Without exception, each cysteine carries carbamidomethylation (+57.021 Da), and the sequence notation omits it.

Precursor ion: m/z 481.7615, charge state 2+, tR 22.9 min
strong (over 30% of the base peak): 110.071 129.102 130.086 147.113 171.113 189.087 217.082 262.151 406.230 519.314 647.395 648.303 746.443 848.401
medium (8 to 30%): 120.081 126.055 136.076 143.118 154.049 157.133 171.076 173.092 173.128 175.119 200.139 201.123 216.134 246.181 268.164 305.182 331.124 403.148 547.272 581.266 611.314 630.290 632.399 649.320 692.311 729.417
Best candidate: SENILTGTK
ID confidence: 99%
Modified residues: none
Error: +0.4 ppm
Explained intensity: 48%
Cleavages seen: 6 of 8
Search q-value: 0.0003
Source protein: Cytosolic acyl coenzyme A thioester hydrolase (Acot7, Q91V12)
Taxon: Mus musculus
Peptide ends: one end was not made by the enzyme
Peak identities: 129.102 (y_1-H2O) | 130.086 (y_1-NH3) | 147.113 (y_1) | 189.087 (a_2) | 217.082 (b_2) | 305.182 (y_3) | 331.124 (b_3) | 406.230 (y_4) | 519.314 (y_5) | 632.399 (y_6) | 729.417 (y_7-NH3) | 746.443 (y_7)

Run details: The study covers Homo sapiens and Mus musculus. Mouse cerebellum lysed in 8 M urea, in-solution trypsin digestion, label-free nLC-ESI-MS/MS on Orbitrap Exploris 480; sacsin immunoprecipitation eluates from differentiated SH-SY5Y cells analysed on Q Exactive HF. Sample conditions: strain: C57BL/6; material: cerebellum; genotype: Sacs knockout; extract: whole tissue lysate (8 M urea); method: Orbitrap Exploris 480. Protease for the digest: trypsin. Fragmented by HCD.